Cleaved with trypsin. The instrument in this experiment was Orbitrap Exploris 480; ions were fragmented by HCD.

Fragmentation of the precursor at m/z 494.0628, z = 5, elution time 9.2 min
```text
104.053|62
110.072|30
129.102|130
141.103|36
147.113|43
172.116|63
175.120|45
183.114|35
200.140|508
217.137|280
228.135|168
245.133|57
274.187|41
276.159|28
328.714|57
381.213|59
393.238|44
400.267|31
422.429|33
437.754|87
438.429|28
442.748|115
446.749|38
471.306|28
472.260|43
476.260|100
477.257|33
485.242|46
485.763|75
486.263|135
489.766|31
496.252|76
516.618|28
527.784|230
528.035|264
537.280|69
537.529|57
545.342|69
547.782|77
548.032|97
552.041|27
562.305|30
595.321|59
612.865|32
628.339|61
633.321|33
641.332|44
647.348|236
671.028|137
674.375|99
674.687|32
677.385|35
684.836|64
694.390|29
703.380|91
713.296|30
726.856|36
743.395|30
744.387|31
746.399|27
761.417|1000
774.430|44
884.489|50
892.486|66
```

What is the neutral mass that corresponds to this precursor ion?
The m/z less the proton mass (1.00728), all multiplied by 5, is 2465.278 Da.

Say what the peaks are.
{"y1 +R": 175.12, "y3 +PK": 400.27, "y4 +A": 471.31, "y6^2 +GK": 328.71, "y11^2": 612.87, "y12^2 +E": 677.39, "y14^2 +GH": 774.43, "y14^3": 516.62, "y15^3 +H": 562.31, "y17^3 +PT": 628.34, "y18^3 +G": 647.35, "y19^3 +A": 671.03, "y20^3 +P": 703.38, "y20^5": 422.43, "b2 +MI": 245.13, "a2": 217.14, "imm. M": 104.05, "imm. H": 110.07}

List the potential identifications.
1. MINPAGPTHGHEIRPSDGKAPKR	99%